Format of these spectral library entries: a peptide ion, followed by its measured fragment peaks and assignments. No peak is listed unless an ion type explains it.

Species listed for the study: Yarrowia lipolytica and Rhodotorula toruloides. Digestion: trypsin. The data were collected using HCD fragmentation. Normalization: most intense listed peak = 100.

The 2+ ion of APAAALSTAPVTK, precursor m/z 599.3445
115.086 6 internal AA-CO
129.101 12 y1-H2O
130.086 7 y1-NH3
141.101 69 a2
143.081 5 internal AA
147.112 15 y1
169.096 77 b2
169.133 7 internal PV-CO
197.128 6 internal PV
201.123 4 internal LS
212.138 4 a3
214.118 10 internal AAA
222.124 7 b3-H2O
230.149 10 y2-H2O
240.133 94 b3
248.160 35 y2
283.175 28 a4
298.175 13 internal PVT
311.171 79 b4
327.201 7 internal AAAL
354.214 23 a5
382.207 30 b5
424.255 13 internal PAAAL
426.274 5 y4-H2O
444.281 100 y4
467.297 18 a6
495.292 13 b6
515.316 17 y5
563.826 28 y12++
616.365 26 y6
665.367 4 b8-H2O
703.399 83 y7
736.397 5 b9-H2O
816.483 73 y8
887.519 66 y9
958.556 56 y10
1029.593 58 y11
Confidence in the match: 99%